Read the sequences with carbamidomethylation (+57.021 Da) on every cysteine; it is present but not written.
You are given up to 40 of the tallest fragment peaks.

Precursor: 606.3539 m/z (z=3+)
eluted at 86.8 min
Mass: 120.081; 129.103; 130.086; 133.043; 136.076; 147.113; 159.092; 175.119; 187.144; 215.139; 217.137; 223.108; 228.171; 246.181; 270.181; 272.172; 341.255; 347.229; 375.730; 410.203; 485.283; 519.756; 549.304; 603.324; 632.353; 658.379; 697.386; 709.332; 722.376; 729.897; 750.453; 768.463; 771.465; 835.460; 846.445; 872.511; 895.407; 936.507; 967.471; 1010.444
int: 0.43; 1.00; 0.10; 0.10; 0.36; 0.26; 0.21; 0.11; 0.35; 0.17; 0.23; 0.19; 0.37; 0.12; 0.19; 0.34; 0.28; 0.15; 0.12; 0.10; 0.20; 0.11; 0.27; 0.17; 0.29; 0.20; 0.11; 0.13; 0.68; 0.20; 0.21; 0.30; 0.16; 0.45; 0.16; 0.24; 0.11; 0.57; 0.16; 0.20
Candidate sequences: {"VKIPAGTTLTLDM[+15.9949]LTVK": "confident, 99%"}
Mods: oxidation on M13 | Theoretical neutral mass: 1816.0380 Da | Error: +1.0 ppm | Matched intensity: 53% | Bonds covered: 9 of 16 | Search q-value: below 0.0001 | Order not shown by the fragments: V1-K2, P4-T8, D12-L14
Ions assigned: 129.103: y1-H2O, 722.376: y6, 936.507: y8, 835.460: y7, 228.171: b2, 768.463: b8, 341.255: b3, 147.113: y1, 872.511: y8-CH4SO, 750.453: b8-H2O, 729.897: y14-H2O 2+, 658.379: y6-CH4SO, 771.465: y7-CH4SO, 347.229: y3, 246.181: y2, 375.730: b8-H2O 2+, 130.086: y1-NH3

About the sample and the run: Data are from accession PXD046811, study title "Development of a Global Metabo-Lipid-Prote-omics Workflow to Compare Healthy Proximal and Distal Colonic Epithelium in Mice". The sample was obtained from Mus musculus. The sample: genotype: wild type; health: healthy. Enzyme: trypsin. The mass spectrometer used was Q Exactive HF-X, with HCD as the fragmentation method.